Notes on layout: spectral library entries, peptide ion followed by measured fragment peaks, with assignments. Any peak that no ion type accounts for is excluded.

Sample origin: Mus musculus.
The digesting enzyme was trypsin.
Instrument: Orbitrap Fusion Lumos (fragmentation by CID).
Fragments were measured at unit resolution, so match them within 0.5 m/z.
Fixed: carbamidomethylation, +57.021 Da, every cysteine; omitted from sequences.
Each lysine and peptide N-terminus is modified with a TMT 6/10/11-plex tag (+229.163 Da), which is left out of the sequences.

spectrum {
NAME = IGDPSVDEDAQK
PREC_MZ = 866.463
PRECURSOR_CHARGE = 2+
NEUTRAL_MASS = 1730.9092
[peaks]
358.23(6) = y1-H2O
376.33(1) = y1
515.33(25) = b3
516.30(2) = b3 13C
575.38(6) = y3
802.42(100) = y5-NH3
819.45(4) = y5
820.43(2) = y5 13C
913.43(4) = b7
1157.52(7) = b9
1158.53(1) = b9 13C
1217.59(32) = y9
1218.62(7) = y9 13C
1389.60(3) = y11
}
Confidence: 0.99

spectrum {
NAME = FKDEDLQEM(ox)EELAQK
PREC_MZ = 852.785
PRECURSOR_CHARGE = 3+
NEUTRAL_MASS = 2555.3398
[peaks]
376.26(7) = y1
425.18(9) = b3^2+
489.77(3) = b4^2+
504.30(10) = y2
547.31(22) = y7^2+ or b5^2+
575.34(17) = y3
576.26(4) = y3 13C
667.97(9) = b7^2+
688.44(9) = y4
732.52(13) = y10^2+ or b8^2+
799.54(2) = y5-H2O
806.13(6) = b9^2+
817.47(7) = y5
831.59(100) = b3-H2O
870.50(7) = b10^2+
902.88(9) = y13-H2O^2+
934.83(14) = b11^2+
946.54(4) = y6
991.57(20) = b12^2+
1018.03(3) = b13-H2O^2+
1027.13(14) = b13^2+
1206.62(3) = b6
1222.53(3) = y8
}
Confidence: 0.99

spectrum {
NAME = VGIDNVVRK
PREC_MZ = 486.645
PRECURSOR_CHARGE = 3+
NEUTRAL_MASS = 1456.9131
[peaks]
329.20(4) = b1
376.21(6) = y1
377.21(1) = y1 13C
422.87(100) = y5^2+
480.46(3) = y6^2+
499.24(2) = b3
515.34(7) = y2-NH3
516.35(2) = y2-NH3 13C
542.07(4) = b8^2+
565.44(13) = y8^2+
614.44(51) = b4
615.40(12) = b4 13C
728.37(7) = b5
729.36(1) = b5 13C
827.42(3) = b6
828.53(1) = b6 13C
}
Confidence: 0.99

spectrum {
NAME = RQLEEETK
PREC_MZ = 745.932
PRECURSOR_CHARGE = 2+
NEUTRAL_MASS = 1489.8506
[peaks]
376.27(11) = y1
386.18(16) = b1
477.28(32) = y2
478.16(6) = y2 13C
497.33(4) = b2-NH3
588.30(8) = y3-H2O
599.47(6) = a3
606.35(19) = y3
627.34(5) = b3
735.36(26) = y4
737.30(100) = prec-H2O^2+
756.43(18) = b4
864.41(7) = y5
885.43(28) = b5
886.37(5) = b5 13C
977.46(14) = y6
986.59(7) = a6
1014.53(35) = b6
1087.53(12) = y7-H2O or a7
1088.57(17) = y7-NH3
1097.51(5) = b7-H2O
1105.56(24) = y7
1115.55(9) = b7
}
Confidence: 0.99